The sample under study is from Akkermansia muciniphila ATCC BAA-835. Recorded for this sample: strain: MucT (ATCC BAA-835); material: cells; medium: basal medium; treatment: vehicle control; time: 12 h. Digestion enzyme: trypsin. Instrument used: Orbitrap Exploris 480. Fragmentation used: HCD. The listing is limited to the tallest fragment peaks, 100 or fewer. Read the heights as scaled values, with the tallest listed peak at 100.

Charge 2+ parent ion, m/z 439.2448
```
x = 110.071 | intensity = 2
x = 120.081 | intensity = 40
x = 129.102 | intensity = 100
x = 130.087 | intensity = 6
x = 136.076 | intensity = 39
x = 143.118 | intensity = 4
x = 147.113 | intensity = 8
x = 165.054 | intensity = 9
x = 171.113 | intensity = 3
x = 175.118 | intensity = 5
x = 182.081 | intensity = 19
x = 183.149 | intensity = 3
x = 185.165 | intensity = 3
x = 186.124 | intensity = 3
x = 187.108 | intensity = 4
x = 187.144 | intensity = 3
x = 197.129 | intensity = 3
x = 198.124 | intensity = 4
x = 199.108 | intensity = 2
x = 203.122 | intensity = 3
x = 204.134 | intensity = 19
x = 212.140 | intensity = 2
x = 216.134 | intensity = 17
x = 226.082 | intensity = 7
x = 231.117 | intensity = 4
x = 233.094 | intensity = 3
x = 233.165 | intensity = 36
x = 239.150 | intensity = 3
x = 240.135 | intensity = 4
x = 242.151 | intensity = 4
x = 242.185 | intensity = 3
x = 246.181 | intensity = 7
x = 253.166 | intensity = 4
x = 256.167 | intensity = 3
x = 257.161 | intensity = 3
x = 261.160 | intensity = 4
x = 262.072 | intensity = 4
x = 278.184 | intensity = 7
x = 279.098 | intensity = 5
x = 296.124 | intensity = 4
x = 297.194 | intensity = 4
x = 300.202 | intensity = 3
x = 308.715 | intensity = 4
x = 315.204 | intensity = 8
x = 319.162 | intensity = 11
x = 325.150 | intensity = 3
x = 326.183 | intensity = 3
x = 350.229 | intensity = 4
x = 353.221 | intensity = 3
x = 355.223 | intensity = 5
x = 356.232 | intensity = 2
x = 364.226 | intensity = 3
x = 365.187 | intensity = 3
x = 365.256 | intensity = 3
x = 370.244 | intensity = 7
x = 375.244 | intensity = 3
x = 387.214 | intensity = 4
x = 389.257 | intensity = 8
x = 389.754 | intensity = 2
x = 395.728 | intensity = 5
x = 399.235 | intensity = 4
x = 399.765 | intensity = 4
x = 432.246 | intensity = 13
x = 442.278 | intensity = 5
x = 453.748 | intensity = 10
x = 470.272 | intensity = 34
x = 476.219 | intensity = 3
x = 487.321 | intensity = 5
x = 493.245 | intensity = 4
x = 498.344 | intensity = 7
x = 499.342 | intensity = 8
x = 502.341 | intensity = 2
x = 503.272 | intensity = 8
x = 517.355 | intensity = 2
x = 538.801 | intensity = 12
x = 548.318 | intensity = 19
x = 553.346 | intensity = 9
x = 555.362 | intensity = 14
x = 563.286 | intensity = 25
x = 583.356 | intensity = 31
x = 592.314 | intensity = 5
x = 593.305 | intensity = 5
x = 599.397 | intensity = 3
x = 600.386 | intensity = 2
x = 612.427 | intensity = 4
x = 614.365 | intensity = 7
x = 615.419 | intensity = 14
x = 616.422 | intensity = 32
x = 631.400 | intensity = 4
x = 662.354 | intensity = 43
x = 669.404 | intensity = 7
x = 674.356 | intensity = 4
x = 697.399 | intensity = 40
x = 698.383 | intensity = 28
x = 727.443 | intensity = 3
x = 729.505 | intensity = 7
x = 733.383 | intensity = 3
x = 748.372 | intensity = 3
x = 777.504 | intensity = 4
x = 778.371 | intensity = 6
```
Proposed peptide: SKVMLDGK, 0.99
Theoretical neutral mass: 876.4739 Da
Bond coverage: 7 of 7
Source protein: Small ribosomal subunit protein uS7 (rpsG, B2UMU3)
Residues: 28-35
Species: Akkermansia muciniphila
Precursor neutral mass: 876.475 Da
Termini: one end was not made by the enzyme
What each peak is: y1-H2O (129.102), y1-NH3 (130.087), y1 (147.113), y2-H2O (186.124), y2-NH3 (187.108), b2-H2O (198.124), b2-NH3 (199.108), y2 (204.134), b2 (216.134), b3-H2O (297.194), b3 (315.204), y3 (319.162), y7-NH3++ (387.214), y7++ (395.728), y4 (432.246), y5 (563.286), y6 (662.354), b6 (674.356)